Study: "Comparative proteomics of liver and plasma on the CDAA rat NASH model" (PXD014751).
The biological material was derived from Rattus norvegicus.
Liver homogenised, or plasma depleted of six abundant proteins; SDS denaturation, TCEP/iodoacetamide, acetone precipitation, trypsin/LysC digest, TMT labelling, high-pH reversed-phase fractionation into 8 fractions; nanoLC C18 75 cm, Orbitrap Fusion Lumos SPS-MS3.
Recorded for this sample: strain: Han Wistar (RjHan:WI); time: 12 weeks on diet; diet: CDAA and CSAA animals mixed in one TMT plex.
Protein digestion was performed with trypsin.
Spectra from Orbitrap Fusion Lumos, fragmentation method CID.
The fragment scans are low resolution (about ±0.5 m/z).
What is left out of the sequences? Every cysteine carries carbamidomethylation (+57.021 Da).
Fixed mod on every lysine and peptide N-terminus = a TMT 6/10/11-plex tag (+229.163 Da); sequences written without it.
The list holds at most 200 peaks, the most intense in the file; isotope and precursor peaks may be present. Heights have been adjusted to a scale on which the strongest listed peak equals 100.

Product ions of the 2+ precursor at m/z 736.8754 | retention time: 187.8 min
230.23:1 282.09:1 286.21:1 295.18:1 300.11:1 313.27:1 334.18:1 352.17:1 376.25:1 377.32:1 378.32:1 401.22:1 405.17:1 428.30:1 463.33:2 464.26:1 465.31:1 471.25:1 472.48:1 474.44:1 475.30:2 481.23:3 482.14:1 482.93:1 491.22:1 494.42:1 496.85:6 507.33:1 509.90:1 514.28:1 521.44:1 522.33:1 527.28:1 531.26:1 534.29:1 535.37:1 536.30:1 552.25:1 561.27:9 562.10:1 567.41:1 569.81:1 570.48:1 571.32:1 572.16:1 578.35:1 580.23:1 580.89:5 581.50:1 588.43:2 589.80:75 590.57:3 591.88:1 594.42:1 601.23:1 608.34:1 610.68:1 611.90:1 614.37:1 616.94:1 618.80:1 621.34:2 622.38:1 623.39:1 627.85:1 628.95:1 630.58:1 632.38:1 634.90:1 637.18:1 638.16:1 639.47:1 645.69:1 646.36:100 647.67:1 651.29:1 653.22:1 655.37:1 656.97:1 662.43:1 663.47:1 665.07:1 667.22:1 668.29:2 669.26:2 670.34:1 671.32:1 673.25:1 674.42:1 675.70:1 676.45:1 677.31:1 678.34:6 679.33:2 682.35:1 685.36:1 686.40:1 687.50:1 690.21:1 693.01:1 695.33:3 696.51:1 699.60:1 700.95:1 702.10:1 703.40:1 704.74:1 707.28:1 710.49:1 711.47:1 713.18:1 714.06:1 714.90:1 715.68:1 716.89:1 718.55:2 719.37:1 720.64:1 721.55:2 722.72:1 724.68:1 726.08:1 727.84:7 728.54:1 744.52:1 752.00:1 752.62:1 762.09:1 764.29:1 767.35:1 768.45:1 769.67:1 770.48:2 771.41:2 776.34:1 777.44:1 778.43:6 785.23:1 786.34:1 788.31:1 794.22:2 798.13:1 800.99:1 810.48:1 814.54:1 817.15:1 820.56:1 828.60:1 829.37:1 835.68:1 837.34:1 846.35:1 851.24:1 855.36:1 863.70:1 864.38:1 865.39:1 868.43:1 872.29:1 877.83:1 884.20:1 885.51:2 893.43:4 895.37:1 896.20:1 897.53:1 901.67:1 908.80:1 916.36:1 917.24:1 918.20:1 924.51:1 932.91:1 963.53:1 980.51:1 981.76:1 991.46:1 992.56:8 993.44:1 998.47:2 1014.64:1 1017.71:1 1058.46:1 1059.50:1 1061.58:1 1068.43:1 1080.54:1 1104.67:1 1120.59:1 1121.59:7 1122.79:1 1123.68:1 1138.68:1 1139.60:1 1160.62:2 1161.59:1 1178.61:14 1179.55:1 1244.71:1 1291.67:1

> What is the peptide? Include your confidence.
TYNAVDVEGLY, 99%

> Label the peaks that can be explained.
1178.61 = b9; 992.56 = b7; 727.84 = parent-H2O++; 1121.59 = b8; 678.34 = y6-NH3; 778.43 = b5; 893.43 = b6; 481.23 = y4; 695.33 = y6; 1179.55 = b9 M+1; 696.51 = y6 M+1; 993.44 = b7 M+1; 482.14 = y4 M+1

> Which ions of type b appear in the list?
b5, b6, b7, b8 and b9.

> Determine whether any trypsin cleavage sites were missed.
No, none.

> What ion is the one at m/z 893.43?
The identity of the m/z 893.43 peak is b6: the first 6 residues (TYNAVD), charge 1+.